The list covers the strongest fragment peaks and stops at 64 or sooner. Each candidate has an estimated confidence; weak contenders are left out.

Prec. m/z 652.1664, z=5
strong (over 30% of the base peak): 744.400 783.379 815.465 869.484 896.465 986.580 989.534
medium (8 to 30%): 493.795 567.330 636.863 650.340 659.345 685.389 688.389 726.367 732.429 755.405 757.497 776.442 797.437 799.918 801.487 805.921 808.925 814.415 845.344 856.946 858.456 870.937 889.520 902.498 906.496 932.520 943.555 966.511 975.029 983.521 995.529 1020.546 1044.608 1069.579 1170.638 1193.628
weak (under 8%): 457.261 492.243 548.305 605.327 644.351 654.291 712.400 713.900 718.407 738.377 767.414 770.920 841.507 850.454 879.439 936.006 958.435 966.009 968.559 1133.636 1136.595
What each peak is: 815.465 (y_7), 1044.608 (y_9), 755.405 (b_7), 975.029 (y_18²⁺), 906.496 (y_17²⁺), 966.511 (y_18-NH3²⁺), 943.555 (y_8), 983.521 (b_9), 685.389 (y_12²⁺), 636.863 (y_11²⁺), 457.261 (y_12³⁺), 738.377 (b_7-NH3), 713.900 (y_13²⁺), 770.920 (y_14²⁺), 605.327 (y_5), 492.243 (y_4), 718.407 (y_6), 936.006 (b_18-NH3²⁺)
Sequence: VKQDLGNIDILVHSLANGPEVTKPLLETSR [fairly confident, 90%]
Calculated mass: 3255.7827 Da
Precursor mass error: +4.0 ppm
Protein match: Enoyl-acyl carrier reductase (BN1205_000410, A0A0F7VDP1)
Position in protein: 216-245
Species: Toxoplasma gondii
Precursor neutral mass: 3255.796 Da
Stretches of unproven order: V1-N7, I8-D9, I10-V12, S14-A16, E20-V21, E27-R30

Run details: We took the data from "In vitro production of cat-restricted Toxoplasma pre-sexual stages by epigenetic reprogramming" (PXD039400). Species in the dataset: Homo sapiens and Toxoplasma gondii RH. Recorded for this sample: strain: RH AP2XII-1 mAID / AP2XI-2 mAID; material: infected human foreskin fibroblast cells; genotype: AP2XII-1 and AP2XI-2 conditional double knockdown (auxin-inducible degron); treatment: indole-3-acetic acid (AP2 depletion); time: 48 h; medium: DMEM with 10% fetal bovine serum. The protein sample was treated with trypsin for digestion. MS used: Q Exactive HF.